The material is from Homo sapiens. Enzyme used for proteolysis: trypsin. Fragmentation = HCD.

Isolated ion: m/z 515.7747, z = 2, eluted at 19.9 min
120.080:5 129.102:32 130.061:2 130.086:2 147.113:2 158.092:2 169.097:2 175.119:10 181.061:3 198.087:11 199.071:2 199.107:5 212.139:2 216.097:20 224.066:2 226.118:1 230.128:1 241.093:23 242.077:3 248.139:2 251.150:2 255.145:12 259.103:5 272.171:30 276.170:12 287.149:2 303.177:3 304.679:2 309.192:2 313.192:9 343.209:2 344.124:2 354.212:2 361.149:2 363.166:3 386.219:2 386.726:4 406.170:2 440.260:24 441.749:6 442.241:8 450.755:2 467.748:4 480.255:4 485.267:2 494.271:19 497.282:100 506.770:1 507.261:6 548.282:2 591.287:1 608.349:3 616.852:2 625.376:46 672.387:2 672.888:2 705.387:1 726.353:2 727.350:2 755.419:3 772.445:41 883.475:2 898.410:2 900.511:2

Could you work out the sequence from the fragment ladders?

Charge 2+ and m/z 515.7747 put the neutral mass of the precursor at 1029.535 Da.

With water plus a proton (19.018) as the starting point, the y ladder from the C-terminus reads:
y1 175.119: +156.101 = R
y2 272.171: +97.052 = P
y3 343.209: +71.038 = A
y4 440.260: +97.051 = P
y5 497.282: +57.022 = G
y6 625.376: +128.094 = K
y7 772.445: +147.069 = F
y8 900.511: +128.066 = Q
MH+ exceeds the last y ion by 130.03, corresponding to S with the terminal +43.01

Series: b; read from: N-terminus; start: a proton (1.007):
b2 259.103: +258.096 = a gap consistent with E + E
b3 406.170: +147.067 = F
b5 591.287: +185.117 = possibly G + K (order not shown)

Peptide matched to the spectrum: (carb)-SQFKGPAPR, computed mass 1029.536 Da.

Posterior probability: 0.99
Interpreted peaks:
120.080	imm. F
158.092	y1-NH3
169.097	int PA
175.119	y1
226.118	int GPA
241.093	b2-H2O
242.077	b2-NH3
255.145	y2-NH3
259.103	b2
272.171	y2
276.170	int FK
304.679	y6-NH3^2+
313.192	y6^2+
343.209	y3
354.212	int KGPA
386.726	y7^2+
406.170	b3
440.260	y4
442.241	y8-NH3^2+
450.755	y8^2+
480.255	y5-NH3
497.282	y5
506.770	p-H2O^2+
507.261	p-NH3^2+
591.287	b5
608.349	y6-NH3
625.376	y6
755.419	y7-NH3
772.445	y7
883.475	y8-NH3
900.511	y8